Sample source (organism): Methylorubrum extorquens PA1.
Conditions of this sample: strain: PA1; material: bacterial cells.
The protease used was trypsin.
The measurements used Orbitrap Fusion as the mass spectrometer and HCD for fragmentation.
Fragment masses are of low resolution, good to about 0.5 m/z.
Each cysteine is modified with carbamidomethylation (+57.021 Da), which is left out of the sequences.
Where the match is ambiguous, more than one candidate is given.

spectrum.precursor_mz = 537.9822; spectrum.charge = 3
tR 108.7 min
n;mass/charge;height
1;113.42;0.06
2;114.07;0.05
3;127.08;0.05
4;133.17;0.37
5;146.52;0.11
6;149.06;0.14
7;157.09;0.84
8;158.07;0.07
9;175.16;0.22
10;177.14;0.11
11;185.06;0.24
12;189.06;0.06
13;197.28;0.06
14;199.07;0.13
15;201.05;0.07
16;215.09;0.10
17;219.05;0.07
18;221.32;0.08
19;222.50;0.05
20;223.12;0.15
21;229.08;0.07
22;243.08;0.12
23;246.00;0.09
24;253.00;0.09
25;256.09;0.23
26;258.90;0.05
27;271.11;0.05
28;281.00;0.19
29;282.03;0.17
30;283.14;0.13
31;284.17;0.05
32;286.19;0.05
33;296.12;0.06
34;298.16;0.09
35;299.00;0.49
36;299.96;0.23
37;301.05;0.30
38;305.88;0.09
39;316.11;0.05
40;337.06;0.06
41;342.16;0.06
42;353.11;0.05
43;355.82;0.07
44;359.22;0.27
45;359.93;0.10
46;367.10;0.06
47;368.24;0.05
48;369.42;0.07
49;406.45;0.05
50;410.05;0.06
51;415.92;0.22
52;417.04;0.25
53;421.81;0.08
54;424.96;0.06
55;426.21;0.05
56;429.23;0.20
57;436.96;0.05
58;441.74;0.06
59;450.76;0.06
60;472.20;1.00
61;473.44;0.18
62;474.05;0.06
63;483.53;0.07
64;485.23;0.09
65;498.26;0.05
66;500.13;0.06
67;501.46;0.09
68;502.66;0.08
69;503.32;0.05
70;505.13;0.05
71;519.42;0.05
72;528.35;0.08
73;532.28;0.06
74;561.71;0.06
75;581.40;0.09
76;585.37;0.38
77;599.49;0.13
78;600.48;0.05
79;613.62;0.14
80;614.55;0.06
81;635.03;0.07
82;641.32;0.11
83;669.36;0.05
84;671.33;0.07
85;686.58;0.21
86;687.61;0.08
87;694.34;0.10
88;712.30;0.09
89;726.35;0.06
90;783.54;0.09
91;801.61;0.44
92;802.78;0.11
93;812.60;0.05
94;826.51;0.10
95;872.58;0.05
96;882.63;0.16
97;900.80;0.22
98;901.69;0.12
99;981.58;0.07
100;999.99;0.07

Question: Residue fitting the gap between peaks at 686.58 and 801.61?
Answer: The gap comes to 115.03. The residue that fits is aspartate (D), residue mass 115.03.

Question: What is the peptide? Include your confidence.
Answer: AIALEDVVDTLLLAR
Confidence in the match: 0.99

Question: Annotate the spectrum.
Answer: {"157.09": "a2 or y1-H2O", "175.16": "y1", "185.06": "b2", "246.00": "y2", "256.09": "b3", "359.22": "y3", "450.76": "y8²⁺", "472.20": "y4", "498.26": "b5", "585.37": "y5", "686.58": "y6", "687.61": "y6 isotope", "694.34": "b7-H2O", "712.30": "b7", "801.61": "y7", "802.78": "y7 isotope"}

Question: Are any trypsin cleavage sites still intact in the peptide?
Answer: None present.